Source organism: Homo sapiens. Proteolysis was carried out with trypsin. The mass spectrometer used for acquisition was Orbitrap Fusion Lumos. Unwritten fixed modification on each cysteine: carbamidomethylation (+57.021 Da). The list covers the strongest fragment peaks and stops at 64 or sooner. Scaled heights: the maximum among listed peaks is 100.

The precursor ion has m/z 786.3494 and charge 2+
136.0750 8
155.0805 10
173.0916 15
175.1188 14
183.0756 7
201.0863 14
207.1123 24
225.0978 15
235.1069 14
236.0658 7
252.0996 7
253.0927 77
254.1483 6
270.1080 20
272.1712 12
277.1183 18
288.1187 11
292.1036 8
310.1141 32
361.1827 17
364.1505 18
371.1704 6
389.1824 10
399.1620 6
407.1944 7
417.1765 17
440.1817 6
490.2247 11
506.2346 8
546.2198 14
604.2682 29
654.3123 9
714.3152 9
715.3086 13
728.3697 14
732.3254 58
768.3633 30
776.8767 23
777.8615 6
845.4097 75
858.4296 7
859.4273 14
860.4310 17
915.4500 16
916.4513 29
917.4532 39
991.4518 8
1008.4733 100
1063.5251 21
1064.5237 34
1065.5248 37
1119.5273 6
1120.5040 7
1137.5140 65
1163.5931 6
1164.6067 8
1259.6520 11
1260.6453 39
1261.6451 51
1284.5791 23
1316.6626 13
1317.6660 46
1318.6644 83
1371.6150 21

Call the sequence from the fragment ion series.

Charge 2+ and m/z 786.3494 put the neutral mass of the precursor at 1570.684 Da.

y-ion ladder, read starting at the C-terminus, from H2O plus a proton (19.018):
y1 175.1188: +156.1010 = R
y? 361.1827: +186.0639 = possibly W, or A + D, or E + G (order not shown)
y? 490.2247: +129.0420 = E
y? 604.2682: +114.0435 = N
y? 732.3254: +128.0572 = Q
y? 845.4097: +113.0843 = L/I
y? 1008.4733: +163.0636 = Y
y? 1137.5140: +129.0407 = E
y? 1284.5791: +147.0651 = F
y? 1371.6150: +87.0359 = S
Mass difference, last y ion to MH+: 200.08 = possibly A + E (order not shown)

b ladder (N-terminus first), start = proton (1.007):
b2 201.0863: +200.0790 = possibly A + E (order not shown)
b3 288.1187: +87.0324 = S

Reading, N- to C-terminus: (200.0790 Da)SFEYLQNE(186.0639 Da)R (unresolved stretches are given as masses). Mass does not tell L from I, so L stands for either.

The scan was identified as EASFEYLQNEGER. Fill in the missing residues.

200.0790 = EA (calculated 200.080)
186.0639 = GE (calculated 186.064)
Its calculated mass is 1570.690 Da, and the precursor gives 1570.684.

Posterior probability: 99%
Peak labels:
136.0750 immonium Y
173.0916 a2+
175.1188 y1+
183.0756 b2-H2O+
201.0863 b2+
207.1123 int(SF-CO)
235.1069 int(SF)
270.1080 b3-H2O+
277.1183 int(FE)
288.1187 b3+
361.1827 y3+
364.1505 int(SFE)
417.1765 b4-H2O+
440.1817 int(FEY)
490.2247 y4+
546.2198 b5-H2O+
604.2682 y5+
714.3152 y6-H2O+
732.3254 y6+
845.4097 y7+
991.4518 y8-NH3+
1008.4733 y8+
1137.5140 y9+
1284.5791 y10+
1371.6150 y11+